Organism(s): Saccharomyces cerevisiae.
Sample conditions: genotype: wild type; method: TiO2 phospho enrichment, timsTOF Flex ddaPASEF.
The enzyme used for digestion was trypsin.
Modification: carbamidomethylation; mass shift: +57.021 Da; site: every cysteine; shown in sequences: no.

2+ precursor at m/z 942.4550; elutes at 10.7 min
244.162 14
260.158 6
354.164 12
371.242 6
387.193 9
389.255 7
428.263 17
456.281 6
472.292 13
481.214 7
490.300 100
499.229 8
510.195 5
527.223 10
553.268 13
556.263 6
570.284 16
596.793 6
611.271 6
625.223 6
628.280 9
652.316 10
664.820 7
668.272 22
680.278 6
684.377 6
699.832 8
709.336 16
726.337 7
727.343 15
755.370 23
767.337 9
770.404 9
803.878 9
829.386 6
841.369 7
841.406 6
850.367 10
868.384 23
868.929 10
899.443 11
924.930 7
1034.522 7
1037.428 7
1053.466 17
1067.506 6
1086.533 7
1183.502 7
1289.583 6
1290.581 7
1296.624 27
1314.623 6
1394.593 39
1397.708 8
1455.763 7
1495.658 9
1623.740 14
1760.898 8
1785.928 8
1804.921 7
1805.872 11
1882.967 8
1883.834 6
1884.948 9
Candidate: FLKTPNWETVNET[Phospho]PK (prob. 99%)
Chemical formula: C83H127N20O28P; Precursor mass error: +4.7 ppm; Backbone bonds with an ion: 9 of 14; Source protein: Protein SRL3 (SRL3, P36167); Organism: Saccharomyces cerevisiae; Observed mass: 1882.895 Da; Stretches of unproven order: P5-N6, W7-E8, N11-T13, P14-K15
Ion assignments:
y2	244.162
y5	668.272
y6	767.337
y7	868.384
y9	1183.502
y11	1394.593
y12	1495.658
y13	1623.740
y14++	868.929
b3	389.255
b4	490.300
y5-H3PO4	570.284
y7-H3PO4	770.404
y7-H2O	850.367
y8-H3PO4	899.443
y11-H3PO4	1296.624
b3-H2O	371.242
b4-H2O	472.292
b6-NH3	684.377
internal TPNW	499.229
internal PNWE	527.223
internal PNWETV	727.343